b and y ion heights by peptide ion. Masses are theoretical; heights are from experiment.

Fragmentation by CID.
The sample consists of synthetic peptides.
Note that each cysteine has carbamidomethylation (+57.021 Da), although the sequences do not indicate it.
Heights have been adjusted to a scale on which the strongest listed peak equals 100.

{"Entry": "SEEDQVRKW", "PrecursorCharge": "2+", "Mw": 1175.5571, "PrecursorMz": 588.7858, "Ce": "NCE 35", "peaks": [[205.097, 8, "y1"], [217.082, 36, "b2"], [333.192, 15, "y2"], [346.124, 9, "b3"], [358.714, 11, "y5^2"], [416.227, 20, "y6^2"], [422.693, 1, "b7^2"], [461.151, 23, "b4"], [480.749, 100, "y7^2"], [486.741, 4, "b8^2"], [489.293, 47, "y3"], [545.270, 13, "y8^2"], [588.362, 1, "y4"], [688.278, 9, "b6"], [716.420, 67, "y5"], [831.447, 39, "y6"], [844.380, 34, "b7"], [960.490, 30, "y7"], [972.474, 37, "b8"], [1089.532, 1, "y8"]]}

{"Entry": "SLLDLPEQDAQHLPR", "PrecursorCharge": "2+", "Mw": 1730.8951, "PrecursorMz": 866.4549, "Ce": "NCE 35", "peaks": [[272.172, 9, "y2"], [314.207, 1, "b3"], [385.256, 8, "y3"], [429.234, 8, "b4"], [482.752, 2, "y8^2"], [522.315, 9, "y4"], [542.318, 6, "b5"], [595.799, 29, "y10^2"], [639.371, 1, "b6"], [650.373, 7, "y5"], [652.341, 41, "y11^2"], [674.331, 1, "b12^2"], [709.855, 12, "y12^2"], [721.410, 15, "y6"], [766.397, 14, "y13^2"], [768.414, 3, "b7"], [779.399, 3, "b14^2"], [822.939, 6, "y14^2"], [836.437, 13, "y7"], [896.472, 1, "b8"], [964.496, 9, "y8"], [1011.499, 4, "b9"], [1082.536, 2, "b10"], [1093.538, 4, "y9"], [1190.591, 100, "y10"], [1210.595, 2, "b11"], [1303.675, 5, "y11"], [1347.654, 7, "b12"], [1418.702, 5, "y12"], [1460.738, 19, "b13"], [1531.786, 1, "y13"], [1557.791, 1, "b14"]]}

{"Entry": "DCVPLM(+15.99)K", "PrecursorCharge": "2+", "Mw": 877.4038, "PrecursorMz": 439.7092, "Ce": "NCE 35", "peaks": [[147.113, 2, "y1"], [252.646, 1, "y4^2"], [276.065, 36, "b2"], [294.148, 2, "y2"], [302.180, 1, "y5^2"], [375.133, 26, "b3"], [382.196, 4, "y6^2"], [407.232, 6, "y3"], [472.186, 1, "b4"], [504.285, 100, "y4"], [585.270, 1, "b5"], [603.353, 59, "y5"], [732.305, 4, "b6"]]}

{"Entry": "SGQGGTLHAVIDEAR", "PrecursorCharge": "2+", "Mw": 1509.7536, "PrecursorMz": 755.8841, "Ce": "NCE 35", "peaks": [[246.156, 5, "y2"], [330.141, 2, "b4"], [375.199, 16, "y3"], [387.162, 2, "b5"], [387.211, 2, "y7^2"], [405.199, 2, "b9^2"], [488.210, 2, "b6"], [490.226, 9, "y4"], [511.275, 1, "b11^2"], [512.283, 3, "y9^2"], [562.807, 4, "y10^2"], [591.317, 12, "y11^2"], [601.294, 5, "b7"], [603.310, 16, "y5"], [619.828, 5, "y12^2"], [633.310, 7, "b13^2"], [683.857, 10, "y13^2"], [702.378, 76, "y6"], [712.368, 20, "y14^2"], [738.353, 100, "b8"], [773.415, 25, "y7"], [809.390, 8, "b9"], [908.458, 14, "b10"], [910.474, 33, "y8"], [1021.543, 8, "b11"], [1023.558, 12, "y9"], [1124.606, 3, "y10"], [1136.569, 14, "b12"], [1181.627, 1, "y11"], [1238.649, 6, "y12"], [1265.612, 7, "b13"], [1336.649, 4, "b14"], [1366.707, 1, "y13"]]}

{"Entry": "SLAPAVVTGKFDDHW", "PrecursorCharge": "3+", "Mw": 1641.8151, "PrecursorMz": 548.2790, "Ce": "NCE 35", "peaks": [[201.123, 8, "b2"], [205.097, 1, "y1"], [229.095, 1, "y3^2"], [272.160, 5, "b3"], [342.156, 1, "y2"], [360.143, 1, "y5^2"], [369.213, 1, "b4"], [424.190, 1, "y6^2"], [440.250, 1, "b5"], [452.701, 1, "y7^2"], [457.183, 1, "y3"], [503.225, 1, "y8^2"], [536.313, 1, "b11^2"], [539.319, 1, "b6"], [552.759, 1, "y9^2"], [572.210, 1, "y4"], [593.827, 1, "b12^2"], [602.293, 1, "y10^2"], [637.812, 1, "y11^2"], [638.387, 1, "b7"], [651.340, 1, "b13^2"], [686.338, 58, "y12^2"], [719.870, 1, "b14^2"], [721.857, 100, "y13^2"], [739.435, 1, "b8"], [778.399, 1, "y14^2"], [796.456, 1, "b9"], [904.395, 1, "y7"], [924.551, 1, "b10"], [1005.442, 1, "y8"], [1104.511, 1, "y9"], [1203.579, 1, "y10"], [1274.616, 1, "y11"]]}

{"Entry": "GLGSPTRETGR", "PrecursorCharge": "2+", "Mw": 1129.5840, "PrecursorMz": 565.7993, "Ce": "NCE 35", "peaks": [[171.113, 11, "b2"], [175.119, 15, "y1"], [228.134, 8, "b3"], [232.140, 6, "y2"], [309.670, 2, "y5^2"], [315.166, 12, "b4"], [333.188, 100, "y3"], [335.188, 1, "b7^2"], [360.193, 2, "y6^2"], [408.720, 34, "y7^2"], [412.219, 2, "b5"], [450.233, 5, "b9^2"], [452.236, 15, "y8^2"], [462.231, 26, "y4"], [478.743, 2, "b10^2"], [480.746, 37, "y9^2"], [513.267, 2, "b6"], [537.289, 12, "y10^2"], [618.332, 1, "y5"], [669.368, 19, "b7"], [719.379, 2, "y6"], [798.410, 100, "b8"], [816.432, 12, "y7"], [899.458, 12, "b9"], [903.464, 1, "y8"], [956.480, 41, "b10"], [960.486, 3, "y9"]]}

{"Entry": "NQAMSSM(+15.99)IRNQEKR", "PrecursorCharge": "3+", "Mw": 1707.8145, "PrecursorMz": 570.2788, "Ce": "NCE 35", "peaks": [[175.119, 3, "y1"], [243.109, 36, "b2"], [303.214, 13, "y2"], [314.146, 25, "b3"], [337.683, 1, "y5^2"], [415.733, 3, "y6^2"], [432.257, 1, "y3"], [445.186, 5, "b4"], [472.275, 5, "y7^2"], [518.239, 2, "b9^2"], [532.218, 10, "b5"], [545.793, 7, "y8^2"], [575.261, 1, "b10^2"], [589.309, 13, "y9^2"], [619.250, 1, "b6"], [632.825, 77, "y10^2"], [639.290, 1, "b11^2"], [674.358, 2, "y5"], [698.345, 100, "y11^2"], [703.811, 14, "b12^2"], [766.286, 1, "b7"], [797.893, 4, "y13^2"], [830.459, 1, "y6"], [879.370, 1, "b8"], [1035.471, 1, "b9"], [1090.579, 1, "y8"], [1149.514, 1, "b10"], [1277.573, 1, "b11"], [1406.615, 1, "b12"]]}

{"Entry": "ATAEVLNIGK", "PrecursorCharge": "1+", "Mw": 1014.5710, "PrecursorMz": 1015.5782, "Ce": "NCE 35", "peaks": [[317.218, 3, "y3"], [373.172, 5, "b4"], [431.261, 36, "y4"], [472.240, 13, "b5"], [544.345, 43, "y5"], [585.324, 21, "b6"], [643.414, 32, "y6"], [699.367, 48, "b7"], [772.456, 10, "y7"], [812.451, 100, "b8"], [843.493, 13, "y8"], [869.473, 13, "b9"], [944.541, 2, "y9"]]}

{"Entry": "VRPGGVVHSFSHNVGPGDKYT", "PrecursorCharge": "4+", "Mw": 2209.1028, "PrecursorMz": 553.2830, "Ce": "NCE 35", "peaks": [[177.118, 1, "b3^2"], [206.116, 1, "y3^2"], [234.140, 1, "b5^2"], [256.177, 1, "b2"], [268.161, 1, "b8^3"], [283.129, 3, "y2"], [292.140, 1, "y5^2"], [297.172, 1, "b9^3"], [333.208, 1, "b7^2"], [340.666, 9, "y6^2"], [346.194, 1, "b10^3"], [353.230, 1, "b3"], [363.177, 1, "y10^3"], [369.177, 2, "y7^2"], [375.205, 1, "b11^3"], [392.188, 1, "y11^3"], [401.738, 8, "b8^2"], [410.251, 1, "b4"], [411.224, 6, "y3"], [418.711, 1, "y8^2"], [420.891, 8, "b12^3"], [441.211, 1, "y12^3"], [445.254, 4, "b9^2"], [458.906, 100, "b13^3"], [467.272, 3, "b5"], [475.733, 6, "y9^2"], [491.928, 70, "b14^3"], [515.908, 8, "y14^3"], [526.251, 4, "y4"], [543.287, 2, "b16^3"], [544.262, 12, "y10^2"], [548.930, 1, "y15^3"], [562.294, 4, "b17^3"], [562.304, 4, "b11^2"], [566.341, 4, "b6"], [581.953, 1, "y16^3"], [583.272, 2, "y5"], [600.636, 9, "b18^3"], [600.960, 9, "y17^3"], [619.967, 1, "y18^3"], [630.833, 9, "b12^2"], [643.334, 13, "b19^3"], [652.318, 5, "y19^3"], [661.312, 3, "y12^2"], [665.409, 10, "b7"], [680.325, 16, "y6"], [687.855, 12, "b13^2"], [697.689, 11, "b20^3"], [704.352, 1, "y20^3"], [704.828, 12, "y13^2"], [737.346, 41, "y7"], [737.389, 41, "b14^2"], [765.900, 8, "b15^2"], [773.358, 5, "y14^2"], [802.468, 1, "b8"], [814.426, 1, "b16^2"], [822.892, 1, "y15^2"], [836.415, 4, "y8"], [842.937, 1, "b17^2"], [872.426, 1, "y16^2"], [889.500, 1, "b9"], [900.450, 4, "b18^2"], [900.937, 4, "y17^2"], [929.448, 1, "y18^2"], [950.458, 1, "y9"], [964.498, 1, "b19^2"], [1036.569, 1, "b10"], [1087.517, 1, "y10"], [1123.601, 1, "b11"], [1174.549, 1, "y11"], [1260.660, 1, "b12"], [1545.708, 1, "y14"]]}